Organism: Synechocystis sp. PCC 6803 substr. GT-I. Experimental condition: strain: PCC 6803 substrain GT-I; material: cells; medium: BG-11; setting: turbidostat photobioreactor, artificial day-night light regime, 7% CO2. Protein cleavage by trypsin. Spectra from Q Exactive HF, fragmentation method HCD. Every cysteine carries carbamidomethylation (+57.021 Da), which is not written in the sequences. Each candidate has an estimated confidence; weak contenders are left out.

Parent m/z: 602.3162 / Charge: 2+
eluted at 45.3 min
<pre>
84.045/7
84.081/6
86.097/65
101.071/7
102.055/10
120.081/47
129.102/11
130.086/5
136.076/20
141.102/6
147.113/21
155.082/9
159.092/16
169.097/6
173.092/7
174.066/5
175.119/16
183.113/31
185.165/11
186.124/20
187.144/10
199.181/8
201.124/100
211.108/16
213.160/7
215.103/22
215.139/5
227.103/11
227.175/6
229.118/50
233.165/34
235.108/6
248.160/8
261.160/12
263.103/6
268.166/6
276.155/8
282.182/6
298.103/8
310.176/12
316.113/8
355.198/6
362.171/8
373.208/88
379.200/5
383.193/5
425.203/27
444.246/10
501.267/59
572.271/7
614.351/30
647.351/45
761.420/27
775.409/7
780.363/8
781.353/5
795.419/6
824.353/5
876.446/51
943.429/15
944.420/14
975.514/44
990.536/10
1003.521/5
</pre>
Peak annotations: 84.045 immonium E-H2O; 84.081 immonium K-NH3; 86.097 immonium L/I; 102.055 a1; 120.081 immonium F; 129.102 y1-H2O; 130.086 y1-NH3; 141.102 internal AP-CO; 147.113 y1; 169.097 internal AP; 201.124 a2; 211.108 b2-H2O; 215.103 internal VD; 227.103 internal PE; 229.118 b2; 233.165 internal FL-CO; 235.108 internal DF-CO; 261.160 internal FL; 263.103 internal DF; 276.155 y2; 310.176 b3-H2O; 355.198 y3-H2O; 362.171 internal VDF; 373.208 y3; 425.203 b4-H2O; 444.246 y4; 501.267 y5; 572.271 b5-H2O; 614.351 y6; 761.420 y7; 876.446 y8; 975.514 y9
Matches:
1. EVVDFLGAPEK, 0.99
PTMs: none | Elemental formula: C55H86N12O18 | Bonds covered: 9 of 10 | Observed mass: 1202.618 Da